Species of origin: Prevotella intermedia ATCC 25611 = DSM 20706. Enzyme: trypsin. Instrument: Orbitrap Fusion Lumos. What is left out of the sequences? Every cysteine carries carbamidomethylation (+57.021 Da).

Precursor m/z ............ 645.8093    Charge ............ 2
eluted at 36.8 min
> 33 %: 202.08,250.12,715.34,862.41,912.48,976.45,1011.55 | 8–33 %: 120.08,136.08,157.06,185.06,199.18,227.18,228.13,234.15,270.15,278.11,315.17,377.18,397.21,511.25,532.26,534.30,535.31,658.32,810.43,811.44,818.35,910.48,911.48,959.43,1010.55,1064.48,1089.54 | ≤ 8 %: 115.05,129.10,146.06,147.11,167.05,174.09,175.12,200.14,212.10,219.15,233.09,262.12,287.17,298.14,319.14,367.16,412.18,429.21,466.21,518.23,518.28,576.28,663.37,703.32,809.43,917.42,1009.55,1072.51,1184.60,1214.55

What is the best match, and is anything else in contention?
{"SNINFGFNYSK": "99%"}

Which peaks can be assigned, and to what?
m/z 120.08: imm(F)
m/z 129.10: y(1)-H2O
m/z 136.08: imm(Y)
m/z 147.11: y(1)
m/z 174.09: a(2)
m/z 185.06: b(2)-NH3
m/z 200.14: int. NI-CO
m/z 202.08: b(2)
m/z 228.13: int. NI
m/z 234.15: y(2)
m/z 250.12: int. NY-CO
m/z 262.12: int. NF
m/z 278.11: int. NY
m/z 287.17: a(3)
m/z 298.14: b(3)-NH3
m/z 315.17: b(3)
m/z 319.14: int. NFG
m/z 397.21: y(3)
m/z 412.18: b(4)-NH3
m/z 429.21: b(4)
m/z 466.21: int. NFGF
m/z 511.25: y(4)
m/z 576.28: b(5)
m/z 658.32: y(5)
m/z 715.34: y(6)
m/z 862.41: y(7)
m/z 959.43: y(8)-NH3
m/z 976.45: y(8)
m/z 1072.51: y(9)-NH3
m/z 1089.54: y(9)
Looks chimeric with: LLFVDGNPAGCK/2 at m/z 645.83, with b(2) 227.18, y(5) 532.26, y(7) 703.32, y(8) 818.35, y(9) 917.42, y(10) 1064.48